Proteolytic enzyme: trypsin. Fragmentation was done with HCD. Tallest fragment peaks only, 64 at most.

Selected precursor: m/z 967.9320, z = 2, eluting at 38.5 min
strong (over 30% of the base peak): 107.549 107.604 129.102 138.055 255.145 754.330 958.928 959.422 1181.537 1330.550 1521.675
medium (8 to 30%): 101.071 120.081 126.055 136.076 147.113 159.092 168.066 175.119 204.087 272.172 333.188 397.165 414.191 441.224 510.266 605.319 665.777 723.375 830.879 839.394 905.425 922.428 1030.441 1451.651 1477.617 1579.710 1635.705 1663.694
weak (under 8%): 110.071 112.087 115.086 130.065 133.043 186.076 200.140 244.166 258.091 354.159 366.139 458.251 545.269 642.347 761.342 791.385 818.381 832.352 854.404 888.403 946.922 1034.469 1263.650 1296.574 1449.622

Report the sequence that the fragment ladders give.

The precursor m/z of 967.9320 at charge 2+ translates to a neutral mass of 1933.849 Da.

Reading from the C-terminal end, the y series starts at water plus a proton (19.018):
y1 175.119: +156.101 = R
y2 272.172: +97.053 = P
y3 458.251: +186.079 = W
y4 605.319: +147.068 = F
y 791.385: +186.066 = possibly W, or A + D, or E + G
y 905.425: +114.040 = N
y 1034.469: +129.044 = E
y 1181.537: +147.068 = F
y 1296.574: +115.037 = D
y 1521.675: +225.101 = possibly P + Q
End of the y ladder to MH+: 413.18 = a gap that this step does not resolve

b series read N-terminus first; origin at a proton (1.007):
b2 258.091: +257.084 = possibly C(+57.02) + P, or E + Q
b3 414.191: +156.100 = R
b 754.330: +340.139 = a gap that this step does not resolve
b 1030.441: +276.111 = possibly E + F
b 1330.550: +300.109 = possibly H + Y, or N + W
b 1477.617: +147.067 = F
b 1663.694: +186.077 = W
Gap between the last b ion and the whole peptide (MH+, less water): 253.15 = possibly P + R

From these steps alone: [257.084 Da]R[225.101 Da]DFEN[186.066 Da]FWPR.

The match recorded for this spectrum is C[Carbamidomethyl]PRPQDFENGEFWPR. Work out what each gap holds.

Gap 257.084 -> C[Carbamidomethyl]P (257.083)
Gap 225.101 -> PQ (225.111)
Gap 186.066 -> GE (186.064)
Calculated mass 1933.853 Da; observed 1933.849 Da.

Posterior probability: 99%
Identified fragments: 101.071 (imm. Q), 112.087 (imm. R-NH3), 120.081 (imm. F), 133.043 (a(1)), 159.092 (imm. W), 175.119 (y(1)), 255.145 (y(2)-NH3), 258.091 (b(2)), 272.172 (y(2)), 397.165 (b(3)-NH3), 414.191 (b(3)), 441.224 (y(3)-NH3), 458.251 (y(3)), 605.319 (y(4)), 665.777 (b(11)^2), 754.330 (b(6)), 761.342 (y(12)^2), 791.385 (y(6)), 830.879 (y(13)-NH3^2), 832.352 (b(13)^2), 839.394 (y(13)^2), 888.403 (y(7)-NH3), 905.425 (y(7)), 958.928 (precursor-H2O^2), 959.422 (precursor-NH3^2), 1030.441 (b(8)), 1034.469 (y(8)), 1181.537 (y(9)), 1296.574 (y(10)), 1330.550 (b(11)), 1449.622 (a(12)), 1477.617 (b(12)), 1521.675 (y(12)), 1635.705 (a(13)), 1663.694 (b(13))